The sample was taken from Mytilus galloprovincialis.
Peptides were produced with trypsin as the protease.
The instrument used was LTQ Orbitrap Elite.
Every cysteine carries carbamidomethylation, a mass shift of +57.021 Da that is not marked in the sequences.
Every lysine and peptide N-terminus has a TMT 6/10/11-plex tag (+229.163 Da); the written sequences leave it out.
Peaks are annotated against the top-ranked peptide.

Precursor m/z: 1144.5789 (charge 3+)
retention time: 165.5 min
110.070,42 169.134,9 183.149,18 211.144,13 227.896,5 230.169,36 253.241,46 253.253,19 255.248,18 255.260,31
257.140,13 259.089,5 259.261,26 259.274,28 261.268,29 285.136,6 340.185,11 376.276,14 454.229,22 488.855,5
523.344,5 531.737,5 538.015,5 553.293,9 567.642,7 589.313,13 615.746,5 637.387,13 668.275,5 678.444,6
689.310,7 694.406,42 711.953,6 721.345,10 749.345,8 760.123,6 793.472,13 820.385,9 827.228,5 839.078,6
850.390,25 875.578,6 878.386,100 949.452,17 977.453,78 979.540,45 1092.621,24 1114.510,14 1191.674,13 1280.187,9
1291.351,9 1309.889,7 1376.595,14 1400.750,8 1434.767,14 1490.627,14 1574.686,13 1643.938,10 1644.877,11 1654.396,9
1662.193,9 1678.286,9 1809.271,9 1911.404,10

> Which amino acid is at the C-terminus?
K, lysine.

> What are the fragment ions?
376.276 y(1) +K
523.344 y(2) +F
637.387 y(4) +GG
694.406 y(5) +G
793.472 y(6) +V
979.540 y(8) +GE
1092.621 y(9) +I
1191.674 y(10) +V
1434.767 y(12) +EN
589.313 b(4)
749.345 b(5) +C
878.386 b(6) +E
977.453 b(7) +V
1114.510 b(8) +H
1376.595 b(10) +FD
1490.627 b(11) +N
1574.686 b(12)-NH3
721.345 a(5)
850.390 a(6)
949.452 a(7)
183.149 internal PI-CO
211.144 internal PI
257.140 internal HF-CO
285.136 internal HF
340.185 internal PIE
454.229 internal PIEN
553.293 internal PIENV
110.070 imm H
230.169 whole tag

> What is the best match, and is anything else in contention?
GSNTCEVHFDNTPVPIENVIGEVGGGFK
Confidence: 99%

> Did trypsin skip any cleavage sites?
No missed sites.

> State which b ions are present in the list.
b4, b5, b6, b7, b8, b10 and b11.

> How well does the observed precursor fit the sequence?
Theory gives m/z 1144.5817; the error is then -2.5 ppm.

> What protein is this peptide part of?
Acyl-CoA dehydrogenase family member 9 (MGAL_10B005387, A0A8B6GUY1), residues 294 to 321.